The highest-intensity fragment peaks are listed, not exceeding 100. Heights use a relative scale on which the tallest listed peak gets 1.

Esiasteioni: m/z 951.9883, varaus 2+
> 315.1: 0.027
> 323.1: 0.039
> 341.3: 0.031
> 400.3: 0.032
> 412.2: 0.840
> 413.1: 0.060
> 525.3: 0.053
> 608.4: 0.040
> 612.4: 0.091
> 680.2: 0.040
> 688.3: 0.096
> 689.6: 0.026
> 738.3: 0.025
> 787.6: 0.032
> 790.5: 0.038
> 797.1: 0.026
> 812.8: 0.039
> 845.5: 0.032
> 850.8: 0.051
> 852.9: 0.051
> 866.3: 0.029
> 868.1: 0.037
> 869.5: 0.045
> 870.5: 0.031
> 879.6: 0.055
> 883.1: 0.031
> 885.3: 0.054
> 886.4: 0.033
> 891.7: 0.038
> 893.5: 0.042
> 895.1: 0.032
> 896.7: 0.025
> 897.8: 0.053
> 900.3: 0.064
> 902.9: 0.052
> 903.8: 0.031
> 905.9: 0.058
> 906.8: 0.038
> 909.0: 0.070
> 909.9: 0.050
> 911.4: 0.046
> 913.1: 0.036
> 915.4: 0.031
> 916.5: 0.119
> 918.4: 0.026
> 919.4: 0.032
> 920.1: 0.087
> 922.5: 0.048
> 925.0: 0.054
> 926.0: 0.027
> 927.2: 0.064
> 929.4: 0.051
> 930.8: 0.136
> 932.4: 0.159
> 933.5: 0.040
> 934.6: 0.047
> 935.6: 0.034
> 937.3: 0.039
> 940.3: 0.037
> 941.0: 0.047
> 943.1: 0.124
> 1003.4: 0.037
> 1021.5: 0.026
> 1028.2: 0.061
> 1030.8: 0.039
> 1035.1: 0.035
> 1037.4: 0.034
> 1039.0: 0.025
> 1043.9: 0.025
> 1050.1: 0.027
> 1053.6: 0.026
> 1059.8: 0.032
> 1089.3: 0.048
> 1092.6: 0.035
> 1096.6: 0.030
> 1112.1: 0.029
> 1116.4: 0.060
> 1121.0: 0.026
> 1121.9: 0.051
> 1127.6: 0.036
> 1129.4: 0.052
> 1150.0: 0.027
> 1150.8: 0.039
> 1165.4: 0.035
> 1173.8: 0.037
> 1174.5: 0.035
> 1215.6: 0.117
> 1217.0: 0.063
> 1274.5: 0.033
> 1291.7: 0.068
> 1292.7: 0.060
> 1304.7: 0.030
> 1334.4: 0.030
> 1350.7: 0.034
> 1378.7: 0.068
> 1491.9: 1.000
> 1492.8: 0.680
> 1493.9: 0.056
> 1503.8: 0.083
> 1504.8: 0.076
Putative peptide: [TMT6plex]-EC[Carbamidomethyl]C[Carbamidomethyl]QPVLVYIPPQA
Match confidence: near certain
PTMs: a TMT 6/10/11-plex tag on the N-terminus, carbamidomethylation on C2 and carbamidomethylation on C3
Elemental formula: C82[13C]4H136N19[15N]O24S2
Monoisotopic mass: 1901.9582 Da
Error: +2.0 ppm
Backbone bonds with an ion: 7 of 13
From protein: Acetyl-CoA carboxylase 1 (ACACA, Q13085)
Residues: 2073-2086
Observed mass: 1901.962 Da
Specificity: one end was not made by the enzyme
Order not fixed by the main ion series: E1-Q4, P5-V6, P12-A14
Peak assignments:
315.1 → y3
412.2 → y4
525.3 → y5
688.3 → y6
1096.6 → y10
1003.4 → b6
1116.4 → b7
1215.6 → b8
1378.7 → b9
1491.9 → b10
943.1 → p-18^2
413.1 → y4 M+1
1492.8 → b10 M+1

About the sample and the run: The sample was sourced from Homo sapiens. Recorded for this sample: material: cells (streptavidin-enriched proximity-labeled proteins); genotype: doxycycline-inducible AT1R-APEX overexpression; extract: biotin-streptavidin enrichment; method: TMT multiplexed labeling, Orbitrap. Enzyme: trypsin. Method used for fragmentation: CID. Fragments were measured at unit resolution, so match them within 0.5 m/z.